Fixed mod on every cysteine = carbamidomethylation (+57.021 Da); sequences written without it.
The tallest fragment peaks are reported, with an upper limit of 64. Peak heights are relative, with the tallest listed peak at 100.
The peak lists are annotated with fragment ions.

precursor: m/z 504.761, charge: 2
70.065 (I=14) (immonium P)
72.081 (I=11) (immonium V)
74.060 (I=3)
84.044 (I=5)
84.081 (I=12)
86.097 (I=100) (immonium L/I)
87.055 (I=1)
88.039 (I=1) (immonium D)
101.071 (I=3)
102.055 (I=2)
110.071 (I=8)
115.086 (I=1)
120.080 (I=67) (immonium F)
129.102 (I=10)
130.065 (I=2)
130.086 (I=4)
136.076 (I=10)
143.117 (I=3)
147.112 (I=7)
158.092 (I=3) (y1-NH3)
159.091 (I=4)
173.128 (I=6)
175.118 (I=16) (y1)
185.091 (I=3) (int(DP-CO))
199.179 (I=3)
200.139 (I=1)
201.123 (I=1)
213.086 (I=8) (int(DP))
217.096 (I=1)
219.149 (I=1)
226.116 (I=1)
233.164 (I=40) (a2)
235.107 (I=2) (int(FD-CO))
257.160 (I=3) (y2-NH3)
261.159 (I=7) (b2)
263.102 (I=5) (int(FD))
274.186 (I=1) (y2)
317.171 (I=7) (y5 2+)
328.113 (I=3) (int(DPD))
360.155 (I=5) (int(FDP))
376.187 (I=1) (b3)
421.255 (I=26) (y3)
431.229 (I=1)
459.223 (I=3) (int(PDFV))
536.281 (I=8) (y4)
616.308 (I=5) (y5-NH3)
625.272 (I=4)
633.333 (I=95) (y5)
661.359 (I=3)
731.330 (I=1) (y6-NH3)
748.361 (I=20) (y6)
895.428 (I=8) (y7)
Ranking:
- LFDPDFVR, 0.99
Mods: none
Calculated mass: 1007.5076 Da
Share of listed intensity explained: 82%
Cleavages seen: 7 of 7

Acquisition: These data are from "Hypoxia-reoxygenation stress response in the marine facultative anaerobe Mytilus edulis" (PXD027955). The sample comes from Mytilus edulis. Protein digestion was performed with trypsin. Analysis was carried out on Q Exactive.